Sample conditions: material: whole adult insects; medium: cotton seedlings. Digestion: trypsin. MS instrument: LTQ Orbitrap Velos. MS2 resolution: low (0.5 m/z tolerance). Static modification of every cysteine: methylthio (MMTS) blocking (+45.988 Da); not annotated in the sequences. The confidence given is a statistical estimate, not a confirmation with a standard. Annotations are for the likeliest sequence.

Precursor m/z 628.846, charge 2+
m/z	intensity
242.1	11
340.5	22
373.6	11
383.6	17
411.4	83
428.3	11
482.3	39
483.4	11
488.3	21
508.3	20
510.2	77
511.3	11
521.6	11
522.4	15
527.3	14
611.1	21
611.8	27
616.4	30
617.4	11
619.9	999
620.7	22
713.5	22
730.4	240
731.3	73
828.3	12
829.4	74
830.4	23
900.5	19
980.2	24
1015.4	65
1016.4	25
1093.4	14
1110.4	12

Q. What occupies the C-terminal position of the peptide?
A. K = lysine.

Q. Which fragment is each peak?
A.
488.3 → y4
616.4 → y5 +Q
730.4 → y6 +N
829.4 → y7 +V
1015.4 → y9 +DA
527.3 → b5
713.5 → y6-NH3
510.2 → b5-NH3
619.9 → parent-H2O^2+
511.3 → b5-NH3 iso1
617.4 → y5 iso1
731.3 → y6 iso1
830.4 → y7 iso1
1016.4 → y9 iso1

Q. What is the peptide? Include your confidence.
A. QLDAVNQDLLK (0.99)

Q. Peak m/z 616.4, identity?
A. m/z 616.4 is y5: the last 5 residues (QDLLK), charge 1+.

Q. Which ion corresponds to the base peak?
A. At m/z 619.9 the ion is parent-H2O^2+, which denotes the whole peptide after loss of water.

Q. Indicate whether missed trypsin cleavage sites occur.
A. Zero.

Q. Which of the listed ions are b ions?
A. b5.